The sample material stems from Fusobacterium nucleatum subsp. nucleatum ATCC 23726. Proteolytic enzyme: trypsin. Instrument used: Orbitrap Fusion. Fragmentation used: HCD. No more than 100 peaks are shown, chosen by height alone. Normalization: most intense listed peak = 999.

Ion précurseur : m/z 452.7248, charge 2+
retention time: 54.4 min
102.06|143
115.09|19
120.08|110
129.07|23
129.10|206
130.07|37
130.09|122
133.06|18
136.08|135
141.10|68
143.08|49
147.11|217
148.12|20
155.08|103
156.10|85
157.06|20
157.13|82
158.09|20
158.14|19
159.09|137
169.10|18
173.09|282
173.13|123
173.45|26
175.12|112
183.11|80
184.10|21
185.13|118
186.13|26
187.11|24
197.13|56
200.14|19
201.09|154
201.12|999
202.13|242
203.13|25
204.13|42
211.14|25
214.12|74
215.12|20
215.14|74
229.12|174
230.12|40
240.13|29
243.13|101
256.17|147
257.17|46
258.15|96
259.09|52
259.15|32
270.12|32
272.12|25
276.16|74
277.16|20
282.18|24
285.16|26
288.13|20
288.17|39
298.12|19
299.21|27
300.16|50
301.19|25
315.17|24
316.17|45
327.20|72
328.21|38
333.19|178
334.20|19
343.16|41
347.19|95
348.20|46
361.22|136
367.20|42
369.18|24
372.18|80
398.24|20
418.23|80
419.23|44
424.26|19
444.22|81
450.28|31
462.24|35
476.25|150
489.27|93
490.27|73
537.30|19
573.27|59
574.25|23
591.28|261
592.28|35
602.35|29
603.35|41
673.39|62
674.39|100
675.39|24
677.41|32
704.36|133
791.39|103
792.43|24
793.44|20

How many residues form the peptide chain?
Peptide length = 7 residues.

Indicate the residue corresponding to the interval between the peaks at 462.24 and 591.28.
A gap of 129.04 fits glutamate (E), residue mass 129.04.

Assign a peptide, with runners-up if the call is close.
- AEIEEWK (near certain, 99%)

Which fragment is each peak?
102.06 (imm(E)), 129.10 (y1-H2O), 130.09 (y1-NH3), 147.11 (y1), 148.12 (y1 13C), 159.09 (imm(W)), 173.09 (a2), 201.09 (b2), 316.17 (y2-NH3), 333.19 (y2), 334.20 (y2 13C), 372.18 (internal EIE), 444.22 (y3-H2O), 462.24 (y3), 573.27 (y4-H2O), 574.25 (y4-NH3), 591.28 (y4), 592.28 (y4 13C), 704.36 (y5)